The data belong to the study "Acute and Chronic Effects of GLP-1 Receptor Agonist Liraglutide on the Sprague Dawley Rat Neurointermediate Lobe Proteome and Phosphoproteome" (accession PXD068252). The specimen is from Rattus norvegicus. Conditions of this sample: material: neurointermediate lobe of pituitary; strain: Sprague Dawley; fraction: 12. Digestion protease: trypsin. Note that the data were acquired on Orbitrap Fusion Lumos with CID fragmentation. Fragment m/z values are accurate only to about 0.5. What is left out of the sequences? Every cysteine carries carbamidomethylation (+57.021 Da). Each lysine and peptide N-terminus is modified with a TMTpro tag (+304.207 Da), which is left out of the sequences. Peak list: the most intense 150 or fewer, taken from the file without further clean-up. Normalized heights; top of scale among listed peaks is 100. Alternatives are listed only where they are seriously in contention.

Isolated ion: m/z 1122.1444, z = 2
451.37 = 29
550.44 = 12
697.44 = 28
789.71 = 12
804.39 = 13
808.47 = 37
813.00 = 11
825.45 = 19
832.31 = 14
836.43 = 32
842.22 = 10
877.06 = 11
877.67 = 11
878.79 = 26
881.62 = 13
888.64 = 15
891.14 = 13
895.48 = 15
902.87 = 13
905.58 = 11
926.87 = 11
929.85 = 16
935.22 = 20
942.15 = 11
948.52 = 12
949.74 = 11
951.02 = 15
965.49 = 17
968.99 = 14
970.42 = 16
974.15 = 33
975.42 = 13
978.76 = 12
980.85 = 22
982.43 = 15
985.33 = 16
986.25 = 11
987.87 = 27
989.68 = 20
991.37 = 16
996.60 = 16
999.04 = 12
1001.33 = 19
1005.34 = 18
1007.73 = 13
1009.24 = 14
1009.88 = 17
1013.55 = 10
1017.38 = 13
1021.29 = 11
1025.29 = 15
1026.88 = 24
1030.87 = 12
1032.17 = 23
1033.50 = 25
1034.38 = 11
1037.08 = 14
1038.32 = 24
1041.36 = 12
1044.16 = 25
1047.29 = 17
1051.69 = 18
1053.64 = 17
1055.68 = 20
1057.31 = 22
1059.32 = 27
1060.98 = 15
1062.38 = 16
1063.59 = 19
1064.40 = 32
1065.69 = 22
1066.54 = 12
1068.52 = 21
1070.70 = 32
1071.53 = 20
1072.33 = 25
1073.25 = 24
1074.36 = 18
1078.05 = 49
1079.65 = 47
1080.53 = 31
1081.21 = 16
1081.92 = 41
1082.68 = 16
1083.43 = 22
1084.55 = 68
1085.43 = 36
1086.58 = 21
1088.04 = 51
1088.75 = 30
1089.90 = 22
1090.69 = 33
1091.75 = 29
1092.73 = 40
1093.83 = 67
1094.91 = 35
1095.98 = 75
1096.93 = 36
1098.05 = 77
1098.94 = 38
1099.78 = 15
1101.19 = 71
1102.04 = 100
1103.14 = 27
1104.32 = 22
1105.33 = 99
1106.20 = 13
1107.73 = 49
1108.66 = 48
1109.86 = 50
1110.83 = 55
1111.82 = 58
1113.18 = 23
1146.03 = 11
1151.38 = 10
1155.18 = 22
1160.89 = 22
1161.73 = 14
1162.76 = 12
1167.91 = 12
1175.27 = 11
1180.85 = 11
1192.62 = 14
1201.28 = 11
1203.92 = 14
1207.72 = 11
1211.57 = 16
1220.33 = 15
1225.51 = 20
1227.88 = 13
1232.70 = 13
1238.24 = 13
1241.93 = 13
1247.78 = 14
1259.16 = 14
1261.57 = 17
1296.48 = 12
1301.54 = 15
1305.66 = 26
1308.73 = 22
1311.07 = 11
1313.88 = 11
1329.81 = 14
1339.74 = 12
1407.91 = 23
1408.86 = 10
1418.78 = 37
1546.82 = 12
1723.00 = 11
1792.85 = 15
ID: TDLSDVQELLQFVK
Confidence in the match: very likely
Mods: only the fixed ones | Molecular formula: C89[13C]14H169N19[15N]4O31 | Theoretical neutral mass: 2242.2706 Da | Backbone bonds with an ion: 10 of 13 | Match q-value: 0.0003 | Protein match: Protein O-glucosyltransferase 1 (Poglut1, G3V9D0) | Species: Rattus norvegicus | Observed mass: 2242.274 Da | Order taken from the database: T1-D2, L3-D5
Peak assignments: 451.37 -> y1 +K; 550.44 -> y2 +V; 697.44 -> y3 +F; 825.45 -> y4 +Q; 1051.69 -> y6 +LL; 1180.85 -> y7 +E; 1308.73 -> y8 +Q; 1407.91 -> y9 +V; 1723.00 -> y12 +LSD; 836.43 -> b5; 1063.59 -> b7 +VQ; 1192.62 -> b8 +E; 1305.66 -> b9 +L; 1418.78 -> b10 +L; 1546.82 -> b11 +Q; 1792.85 -> b13 +FV; 808.47 -> a5 or y4-NH3; 1113.18 -> precursor-H2O++; 1408.86 -> y9 13C